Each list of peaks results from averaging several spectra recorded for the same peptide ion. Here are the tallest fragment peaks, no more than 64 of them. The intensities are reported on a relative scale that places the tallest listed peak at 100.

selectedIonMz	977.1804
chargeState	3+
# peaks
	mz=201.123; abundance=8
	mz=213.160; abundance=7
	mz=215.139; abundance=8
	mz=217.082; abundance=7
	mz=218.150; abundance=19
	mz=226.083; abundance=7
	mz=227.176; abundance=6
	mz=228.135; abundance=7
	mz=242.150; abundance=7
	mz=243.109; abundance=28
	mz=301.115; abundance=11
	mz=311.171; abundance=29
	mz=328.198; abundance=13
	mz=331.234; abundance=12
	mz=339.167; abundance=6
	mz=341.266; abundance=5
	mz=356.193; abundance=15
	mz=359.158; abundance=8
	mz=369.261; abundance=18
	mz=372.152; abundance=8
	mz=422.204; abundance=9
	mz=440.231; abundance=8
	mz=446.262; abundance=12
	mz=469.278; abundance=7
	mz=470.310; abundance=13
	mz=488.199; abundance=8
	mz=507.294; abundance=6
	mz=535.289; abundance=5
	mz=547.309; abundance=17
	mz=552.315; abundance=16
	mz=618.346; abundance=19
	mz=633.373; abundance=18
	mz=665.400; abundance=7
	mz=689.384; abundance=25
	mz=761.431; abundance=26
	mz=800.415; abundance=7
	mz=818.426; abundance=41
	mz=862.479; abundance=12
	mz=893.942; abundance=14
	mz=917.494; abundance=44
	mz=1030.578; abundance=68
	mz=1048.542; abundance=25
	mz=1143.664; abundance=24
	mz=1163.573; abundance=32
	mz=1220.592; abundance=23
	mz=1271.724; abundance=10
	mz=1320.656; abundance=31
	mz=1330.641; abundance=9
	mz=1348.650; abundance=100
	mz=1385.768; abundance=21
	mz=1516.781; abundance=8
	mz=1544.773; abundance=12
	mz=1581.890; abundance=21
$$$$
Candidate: RLVTYQTDAN[+0.9840]GQPVNQILVEAATDIAK
Reliability: confident
Modified residues: deamidation on N10
Backbone bonds with an ion: 21 of 26
Residues the ladder does not order: R1-V3, D8-A9, P13-V14, A26-K27
Ion assignments: b12 at 1348.650, y10 at 1030.578, y9 at 917.494, y8 at 818.426, b10 at 1163.573, a12 at 1320.656, internal PVN at 311.171, internal NQ at 243.109, b6 at 761.431, y7 at 689.384, b9 at 1048.542, y11 at 1143.664, b11 at 1220.592, y13 at 1385.768, y15 at 1581.890, y2 at 218.150, y6 at 618.346, b3 at 369.261, b5 at 633.373, y5 at 547.309, internal PVNQI at 552.315, internal NQI at 356.193, b16 2+ at 893.942, b4 at 470.310, b14 at 1544.773, y4 at 446.262, y3 at 331.234, b7 at 862.479, internal N[+0.9840]GQ at 301.115, y12 at 1271.724, y2-NH3 at 201.123, a14 at 1516.781, internal AATD at 359.158, internal AN[+0.9840]GQ at 372.152, internal PVNQIL at 665.400, internal LV at 213.160, internal QI at 242.150, internal TD at 217.082, internal NQIL at 469.278, y8-H2O at 800.415, internal IL at 227.176, a3 at 341.266

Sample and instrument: Taxon: Escherichia coli. The method of fragmentation was HCD.